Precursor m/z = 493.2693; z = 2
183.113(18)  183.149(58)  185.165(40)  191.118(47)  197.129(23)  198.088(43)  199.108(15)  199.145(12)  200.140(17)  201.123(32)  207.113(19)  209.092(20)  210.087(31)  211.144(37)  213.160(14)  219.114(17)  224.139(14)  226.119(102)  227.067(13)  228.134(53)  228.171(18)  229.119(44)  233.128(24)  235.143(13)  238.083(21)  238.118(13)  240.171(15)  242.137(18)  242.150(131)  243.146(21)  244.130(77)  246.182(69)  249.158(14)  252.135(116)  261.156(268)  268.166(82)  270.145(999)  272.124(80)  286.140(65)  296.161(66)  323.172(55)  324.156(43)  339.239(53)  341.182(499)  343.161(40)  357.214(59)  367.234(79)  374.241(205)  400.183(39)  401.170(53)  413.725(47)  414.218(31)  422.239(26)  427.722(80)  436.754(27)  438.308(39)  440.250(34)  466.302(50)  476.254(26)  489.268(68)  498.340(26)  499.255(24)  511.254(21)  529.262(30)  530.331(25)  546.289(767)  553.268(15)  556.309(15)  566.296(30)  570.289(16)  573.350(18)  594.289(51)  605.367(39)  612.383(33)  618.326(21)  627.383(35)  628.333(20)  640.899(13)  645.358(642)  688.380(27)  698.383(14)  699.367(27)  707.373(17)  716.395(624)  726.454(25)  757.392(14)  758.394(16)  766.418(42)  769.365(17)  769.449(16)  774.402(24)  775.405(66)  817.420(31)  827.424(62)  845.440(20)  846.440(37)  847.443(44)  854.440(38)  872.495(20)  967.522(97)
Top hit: (fo)-LQAVGDLNK - 85%; or another sequence or form - 15%
Mods: formylation on the N-terminus
Chemical formula: C42H72N12O15
Calculated monoisotopic mass: 984.5240 Da
Precursor error: +0.0 ppm
Bonds covered: 6 of 8
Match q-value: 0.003
Observed mass: 984.524 Da
Marked peaks:
261.16: y2
374.24: y3
489.27: y4
546.29: y5
645.36: y6
716.40: y7
270.15: b2
341.18: b3
440.25: b4
243.15: y2-H2O
244.13: y2-NH3
357.21: y3-NH3
529.26: y5-NH3
628.33: y6-NH3
698.38: y7-H2O
699.37: y7-NH3
827.42: y8-NH3
413.73: y8-H2O++
414.22: y8-NH3++
252.14: b2-H2O
324.16: b3-NH3
422.24: b4-H2O
594.29: b6-H2O
707.37: b7-H2O
242.15: a2
200.14: int. LN-CO
201.12: int. DL-CO
228.13: int. LN
229.12: int. DL
272.12: int. VGD
286.14: int. GDL
343.16: int. DLN
400.18: int. GDLN

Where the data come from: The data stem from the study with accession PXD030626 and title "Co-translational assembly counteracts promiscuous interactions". Species of origin: Saccharomyces cerevisiae. The enzyme used for digestion was trypsin. Spectra were acquired on Orbitrap Fusion Lumos. Fragment peaks have been charge-reduced to 1+ wherever their charge could be determined.